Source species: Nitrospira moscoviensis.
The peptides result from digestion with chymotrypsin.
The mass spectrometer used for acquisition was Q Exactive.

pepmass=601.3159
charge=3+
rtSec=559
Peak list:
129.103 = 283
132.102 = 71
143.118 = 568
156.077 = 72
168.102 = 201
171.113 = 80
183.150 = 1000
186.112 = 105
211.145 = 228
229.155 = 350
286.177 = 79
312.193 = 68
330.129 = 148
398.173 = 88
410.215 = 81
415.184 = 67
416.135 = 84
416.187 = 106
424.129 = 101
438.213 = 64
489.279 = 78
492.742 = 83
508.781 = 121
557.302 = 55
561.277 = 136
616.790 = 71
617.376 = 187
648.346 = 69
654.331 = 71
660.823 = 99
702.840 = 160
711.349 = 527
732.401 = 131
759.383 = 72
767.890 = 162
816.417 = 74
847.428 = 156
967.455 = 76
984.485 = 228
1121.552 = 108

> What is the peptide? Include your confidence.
{"GIPITAQHHDDKTVRN": "99%"}

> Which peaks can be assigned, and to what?
143.118 = a2, 171.113 = b2, 183.150 = internal-IP-CO, 211.145 = internal-IP, 286.177 = internal-ITA, 312.193 = internal-PIT, 438.213 = internal-TAQH, 489.279 = y4, 492.742 = y8 2+, 561.277 = y9 2+, 616.790 = y10-NH3 2+, 617.376 = y5, 648.346 = internal-PITAQH, 660.823 = y11 2+, 702.840 = y12-NH3 2+, 711.349 = y12 2+, 732.401 = y6, 759.383 = y13-NH3 2+, 767.890 = y13 2+, 816.417 = y14 2+, 847.428 = y7, 967.455 = y8-NH3, 984.485 = y8, 1121.552 = y9

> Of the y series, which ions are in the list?
y4, y5, y6, y7, y8, y9, y11, y12, y13 and y14.